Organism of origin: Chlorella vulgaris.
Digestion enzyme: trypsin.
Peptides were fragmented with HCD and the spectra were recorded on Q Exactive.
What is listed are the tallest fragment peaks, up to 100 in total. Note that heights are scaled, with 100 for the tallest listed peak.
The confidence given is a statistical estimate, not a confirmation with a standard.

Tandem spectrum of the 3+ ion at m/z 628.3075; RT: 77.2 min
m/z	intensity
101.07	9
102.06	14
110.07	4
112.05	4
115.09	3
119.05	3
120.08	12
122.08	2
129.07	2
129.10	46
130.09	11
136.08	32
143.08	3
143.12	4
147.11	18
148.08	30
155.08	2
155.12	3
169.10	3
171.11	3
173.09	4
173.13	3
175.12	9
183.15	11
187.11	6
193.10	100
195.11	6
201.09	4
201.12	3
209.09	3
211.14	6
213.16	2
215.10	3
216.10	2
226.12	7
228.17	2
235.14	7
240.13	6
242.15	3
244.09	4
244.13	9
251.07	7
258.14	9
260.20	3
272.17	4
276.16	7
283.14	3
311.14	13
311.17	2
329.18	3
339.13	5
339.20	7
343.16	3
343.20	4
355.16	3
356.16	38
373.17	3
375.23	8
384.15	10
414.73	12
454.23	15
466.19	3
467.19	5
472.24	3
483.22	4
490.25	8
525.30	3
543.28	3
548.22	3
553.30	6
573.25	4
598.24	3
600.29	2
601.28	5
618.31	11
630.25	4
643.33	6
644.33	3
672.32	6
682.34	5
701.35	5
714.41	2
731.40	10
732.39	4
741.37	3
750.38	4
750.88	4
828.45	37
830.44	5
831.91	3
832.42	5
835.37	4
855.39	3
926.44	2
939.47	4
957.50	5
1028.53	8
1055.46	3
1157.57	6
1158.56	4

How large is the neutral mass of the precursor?
Subtract 1.00728 from the m/z and multiply the result by 3: 1881.901 Da.

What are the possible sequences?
{"[Carbamidomethyl]-YYVDKEAEPLQDVEK": 0.90}

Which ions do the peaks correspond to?
101.07	imm Q
102.06	imm E
129.10	y(1)-H2O
130.09	y(1)-NH3
136.08	imm Y
147.11	y(1)
173.09	internal EA-CO
183.15	internal PL-CO
187.11	internal VD-CO
193.10	a(1)
201.09	internal EA
211.14	internal PL
215.10	internal VD
216.10	internal QD-CO
242.15	internal LQ
244.09	internal QD
244.13	internal DK
258.14	y(2)-H2O
276.16	y(2)
311.17	internal KEA-H2O
329.18	internal KEA
339.20	internal PLQ
343.16	internal QDV
343.20	internal VDK
355.16	b(5)-NH3++
356.16	a(2)
373.17	internal DKE
375.23	y(3)
384.15	b(2)
414.73	y(7)++
454.23	internal PLQD
472.24	y(4)-H2O
483.22	b(3)
490.25	y(4)
553.30	internal PLQDV
598.24	b(4)
600.29	y(5)-H2O
601.28	y(5)-NH3
618.31	y(5)
643.33	y(11)++
682.34	internal PLQDVE
731.40	y(6)
741.37	y(13)-H2O++
750.38	y(13)++
750.88	y(13)++ M+1
828.45	y(7)
831.91	y(14)++
832.42	y(14)++ M+1
855.39	b(6)
926.44	b(7)
939.47	y(8)-H2O
957.50	y(8)
1028.53	y(9)
1055.46	b(8)
1157.57	y(10)

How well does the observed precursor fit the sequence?
m/z (calc) = 628.3072; error = +0.6 ppm.

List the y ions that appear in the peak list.
y1, y2, y3, y4, y5, y6, y7, y8, y9, y10, y11, y13 and y14.